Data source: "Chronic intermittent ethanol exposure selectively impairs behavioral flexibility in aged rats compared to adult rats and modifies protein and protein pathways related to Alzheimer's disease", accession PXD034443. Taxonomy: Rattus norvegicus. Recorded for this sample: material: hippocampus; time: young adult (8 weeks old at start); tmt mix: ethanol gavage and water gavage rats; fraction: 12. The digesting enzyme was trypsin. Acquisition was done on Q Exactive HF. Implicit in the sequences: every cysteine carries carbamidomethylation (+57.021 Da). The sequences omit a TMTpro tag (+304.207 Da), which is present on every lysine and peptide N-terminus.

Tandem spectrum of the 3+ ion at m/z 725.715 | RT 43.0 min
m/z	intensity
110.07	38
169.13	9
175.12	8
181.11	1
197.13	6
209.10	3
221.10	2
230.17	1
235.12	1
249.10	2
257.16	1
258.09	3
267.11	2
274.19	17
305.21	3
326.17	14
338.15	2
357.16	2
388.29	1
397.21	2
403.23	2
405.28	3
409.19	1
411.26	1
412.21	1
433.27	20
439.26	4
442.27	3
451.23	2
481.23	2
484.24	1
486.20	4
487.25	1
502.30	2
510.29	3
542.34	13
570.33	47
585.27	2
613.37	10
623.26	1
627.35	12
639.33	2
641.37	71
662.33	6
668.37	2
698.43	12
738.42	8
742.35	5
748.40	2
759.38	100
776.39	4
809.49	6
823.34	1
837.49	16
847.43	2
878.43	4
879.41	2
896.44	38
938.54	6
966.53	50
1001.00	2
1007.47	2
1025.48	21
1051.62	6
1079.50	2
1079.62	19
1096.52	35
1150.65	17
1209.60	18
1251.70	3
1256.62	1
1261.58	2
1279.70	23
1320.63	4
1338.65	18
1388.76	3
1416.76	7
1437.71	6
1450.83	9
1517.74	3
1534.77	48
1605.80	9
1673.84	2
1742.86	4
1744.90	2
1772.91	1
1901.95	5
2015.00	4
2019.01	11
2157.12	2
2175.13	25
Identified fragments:
110.07	imm(H)
169.13	internal-PV-CO
175.12	y1
181.11	internal-HA-CO
197.13	internal-PV
209.10	internal-HA
235.12	internal-HP
249.10	internal-EH-H2O
257.16	y2-NH3
258.09	internal-PC
267.11	internal-EH
274.19	y2
305.21	cleaved tag
326.17	internal-PVE
338.15	internal-AEH
357.16	internal-PCV
397.21	internal-APVE
403.23	y3
405.28	a1
433.27	b1
439.26	internal-PVEI
451.23	internal-IAEH
486.20	internal-PCVE
502.30	y4
510.29	internal-PVEIA
542.34	a2
570.33	b2
585.27	internal-PCVEV
613.37	a3
639.33	internal-PVEIAE
641.37	b3
662.33	y5
738.42	b4
742.35	y6-NH3
748.40	b11-H2O++
759.38	y6
809.49	a5
837.49	b5
878.43	y7-H2O
879.41	y7-NH3
896.44	y7
938.54	a6
966.53	b6
1007.47	y8-H2O
1025.48	y8
1051.62	a7
1079.50	y9-NH3
1079.62	b7
1096.52	y9
1150.65	b8
1209.60	y10
1251.70	a9
1279.70	b9
1320.63	y11-H2O
1338.65	y11
1388.76	a10
1416.76	b10
1437.71	y12
1517.74	y13-NH3
1534.77	y13
1605.80	y14
1673.84	b12
1742.86	y15
1744.90	a13
1772.91	b13
1901.95	b14
2175.13	prec
Plausible peptides:
1) QHAPVEIAEHPCVEVR [secure]
Modifications: only the fixed ones | Molecular formula: C88[13C]7H152N26[15N]2O28S | Explained intensity: 91% | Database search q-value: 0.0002 | Measured neutral mass: 2174.123 Da | Stretches of unproven order: none